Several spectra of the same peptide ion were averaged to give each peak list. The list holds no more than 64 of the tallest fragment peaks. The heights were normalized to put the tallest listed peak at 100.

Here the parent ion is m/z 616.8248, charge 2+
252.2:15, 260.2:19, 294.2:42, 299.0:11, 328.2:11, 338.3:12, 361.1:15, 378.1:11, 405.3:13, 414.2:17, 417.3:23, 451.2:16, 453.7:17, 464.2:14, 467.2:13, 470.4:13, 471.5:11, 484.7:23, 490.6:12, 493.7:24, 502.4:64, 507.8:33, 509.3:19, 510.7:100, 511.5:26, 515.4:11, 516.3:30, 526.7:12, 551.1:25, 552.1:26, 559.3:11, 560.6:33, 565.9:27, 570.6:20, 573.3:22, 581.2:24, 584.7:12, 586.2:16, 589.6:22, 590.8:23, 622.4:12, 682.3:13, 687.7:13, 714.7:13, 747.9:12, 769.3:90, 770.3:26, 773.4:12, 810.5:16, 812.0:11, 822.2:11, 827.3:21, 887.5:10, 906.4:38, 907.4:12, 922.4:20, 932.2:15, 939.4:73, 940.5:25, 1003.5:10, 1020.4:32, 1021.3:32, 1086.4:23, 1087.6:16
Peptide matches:
1. LVNHFAQEFK: 0.99
Elemental formula: C58H85N15O15 | Calculated monoisotopic mass: 1231.6350 Da | Explained intensity: 40% | Residues the ladder does not order: F5-A6, Q7-E8
Peak assignments:
294.2 → y2+
453.7 → y7++
464.2 → b4+
510.7 → y8++
560.6 → y9++
682.3 → b6+
769.3 → y6+
770.3 → y6+ isotope
906.4 → y7+
907.4 → y7+ isotope
922.4 → b8-NH3+
939.4 → b8+
940.5 → b8+ isotope
1020.4 → y8+
1086.4 → b9+
1087.6 → b9+ isotope

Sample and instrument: This one is from Schizosaccharomyces pombe. Fragmentation: CID. Fragment m/z values are accurate only to about 0.5.